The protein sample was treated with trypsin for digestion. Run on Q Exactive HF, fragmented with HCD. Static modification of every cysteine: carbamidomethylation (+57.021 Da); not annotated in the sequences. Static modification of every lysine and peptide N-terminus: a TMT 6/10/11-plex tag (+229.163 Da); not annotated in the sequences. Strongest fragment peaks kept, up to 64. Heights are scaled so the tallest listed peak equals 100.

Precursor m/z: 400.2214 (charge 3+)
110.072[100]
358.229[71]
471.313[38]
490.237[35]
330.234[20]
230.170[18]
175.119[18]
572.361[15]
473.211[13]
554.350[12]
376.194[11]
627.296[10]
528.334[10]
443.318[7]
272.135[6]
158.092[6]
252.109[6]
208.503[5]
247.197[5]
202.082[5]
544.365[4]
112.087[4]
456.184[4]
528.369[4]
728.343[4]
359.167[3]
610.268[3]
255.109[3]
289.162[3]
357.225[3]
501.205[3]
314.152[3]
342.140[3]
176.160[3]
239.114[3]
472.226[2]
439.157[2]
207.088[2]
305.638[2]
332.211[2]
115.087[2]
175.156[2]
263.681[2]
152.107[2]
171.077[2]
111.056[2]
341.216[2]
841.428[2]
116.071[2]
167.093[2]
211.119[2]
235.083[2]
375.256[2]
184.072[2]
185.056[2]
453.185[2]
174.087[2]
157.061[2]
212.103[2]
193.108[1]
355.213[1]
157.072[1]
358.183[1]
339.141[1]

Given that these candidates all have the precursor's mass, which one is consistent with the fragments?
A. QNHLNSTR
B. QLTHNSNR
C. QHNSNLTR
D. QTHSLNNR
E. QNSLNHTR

The peptide is QLTHNSNR (B). Per candidate, the matched b and y ions number 3 for A, 12 for B, 3 for C, 4 for D and 3 for E.

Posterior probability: 99%
Assigned peaks:
ion	m/z
y1	175.12
y2	289.16
y3	376.19
y4	490.24
y5	627.30
y5(2+)	314.15
y6	728.34
y7	841.43
b1	358.23
b2	471.31
b3	572.36
b4(2+)	355.21
y1-NH3	158.09
y2-NH3	272.14
y3-H2O	358.18
y3-NH3	359.17
y4-H2O	472.23
y4-NH3	473.21
y5-NH3	610.27
y5-NH3(2+)	305.64
b3-H2O	554.35
a1	330.23
a2	443.32
a3	544.37
internal NS-CO	174.09
internal NS-H2O	184.07
internal NS	202.08
internal TH-CO	211.12
internal TH	239.11
internal HN	252.11
internal HNS	339.14
internal HNSN	453.19
imm(H)	110.07
imm(R-NH3)	112.09
intact tag	230.17